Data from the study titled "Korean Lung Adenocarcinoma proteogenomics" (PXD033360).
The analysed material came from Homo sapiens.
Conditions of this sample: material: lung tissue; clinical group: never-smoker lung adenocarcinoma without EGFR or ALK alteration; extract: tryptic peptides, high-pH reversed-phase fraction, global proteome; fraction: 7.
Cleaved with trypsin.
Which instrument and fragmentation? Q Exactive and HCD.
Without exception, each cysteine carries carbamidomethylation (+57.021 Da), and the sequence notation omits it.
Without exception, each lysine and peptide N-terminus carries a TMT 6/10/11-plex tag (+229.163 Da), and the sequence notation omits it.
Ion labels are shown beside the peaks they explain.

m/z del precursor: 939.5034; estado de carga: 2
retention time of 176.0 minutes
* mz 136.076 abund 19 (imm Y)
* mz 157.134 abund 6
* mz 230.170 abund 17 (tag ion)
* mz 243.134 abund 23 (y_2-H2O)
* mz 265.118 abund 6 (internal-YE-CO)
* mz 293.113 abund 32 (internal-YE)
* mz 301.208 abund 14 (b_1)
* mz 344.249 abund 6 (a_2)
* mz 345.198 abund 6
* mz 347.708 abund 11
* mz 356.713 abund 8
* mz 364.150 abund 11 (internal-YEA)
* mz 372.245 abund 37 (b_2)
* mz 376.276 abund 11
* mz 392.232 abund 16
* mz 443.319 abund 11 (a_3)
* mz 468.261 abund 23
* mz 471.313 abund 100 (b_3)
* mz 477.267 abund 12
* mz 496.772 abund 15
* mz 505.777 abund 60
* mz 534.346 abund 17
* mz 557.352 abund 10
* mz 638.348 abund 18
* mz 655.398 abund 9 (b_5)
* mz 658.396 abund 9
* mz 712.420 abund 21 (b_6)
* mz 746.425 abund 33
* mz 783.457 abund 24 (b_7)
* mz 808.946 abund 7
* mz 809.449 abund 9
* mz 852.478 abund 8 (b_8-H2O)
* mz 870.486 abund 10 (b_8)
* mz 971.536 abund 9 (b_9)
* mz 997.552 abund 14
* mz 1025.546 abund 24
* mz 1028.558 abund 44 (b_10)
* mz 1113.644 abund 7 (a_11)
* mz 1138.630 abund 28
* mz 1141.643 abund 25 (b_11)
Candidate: AAVPSGASTGIYEALEL (99%)
Theoretical neutral mass: 1876.9985 Da | Intensity explained: 56% | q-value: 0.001 | Measured neutral mass: 1876.992 Da | Peptide ends: one end was not made by the enzyme